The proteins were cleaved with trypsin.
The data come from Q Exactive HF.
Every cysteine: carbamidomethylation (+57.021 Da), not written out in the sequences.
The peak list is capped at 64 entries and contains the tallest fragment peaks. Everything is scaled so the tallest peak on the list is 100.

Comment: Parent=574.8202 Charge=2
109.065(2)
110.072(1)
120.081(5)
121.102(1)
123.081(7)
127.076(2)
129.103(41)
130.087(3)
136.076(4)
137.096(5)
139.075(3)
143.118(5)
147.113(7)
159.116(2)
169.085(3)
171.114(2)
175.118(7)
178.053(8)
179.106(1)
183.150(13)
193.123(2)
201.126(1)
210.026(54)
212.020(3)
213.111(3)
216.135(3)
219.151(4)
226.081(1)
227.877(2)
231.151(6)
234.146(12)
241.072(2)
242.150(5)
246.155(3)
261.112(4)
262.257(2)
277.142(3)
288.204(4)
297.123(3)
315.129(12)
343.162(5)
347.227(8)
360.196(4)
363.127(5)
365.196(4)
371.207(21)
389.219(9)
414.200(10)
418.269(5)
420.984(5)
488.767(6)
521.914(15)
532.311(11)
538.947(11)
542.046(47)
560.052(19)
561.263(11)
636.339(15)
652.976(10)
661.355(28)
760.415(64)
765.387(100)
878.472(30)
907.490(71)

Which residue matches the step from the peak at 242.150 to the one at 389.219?
That is a gap of 147.069, so it matches phenylalanine (F) (residue mass 147.068).

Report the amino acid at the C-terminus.
K (lysine).

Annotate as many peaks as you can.
147.113  y1 +K
234.146  y2 +S
347.227  y3 +L
418.269  y4 +A
532.311  y5 +N
661.355  y6 +E
760.415  y7 +V
907.490  y8 +F
242.150  b2 +(+42.01)-AK
389.219  b3 +F
129.103  y1-H2O
130.087  y1-NH3
216.135  y2-H2O
371.207  b3-H2O
315.129  int ENA
343.162  int VEN
414.200  int VENA
120.081  Imm-F

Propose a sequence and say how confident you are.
{"(+42.01)-AKFVENALSK": "98%"}

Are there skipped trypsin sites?
Cleavage did not occur after K2; the total is 1.

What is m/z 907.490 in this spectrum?
m/z 907.490 = y8; the last 8 residues (FVENALSK), charge 1+.

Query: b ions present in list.
b2 and b3.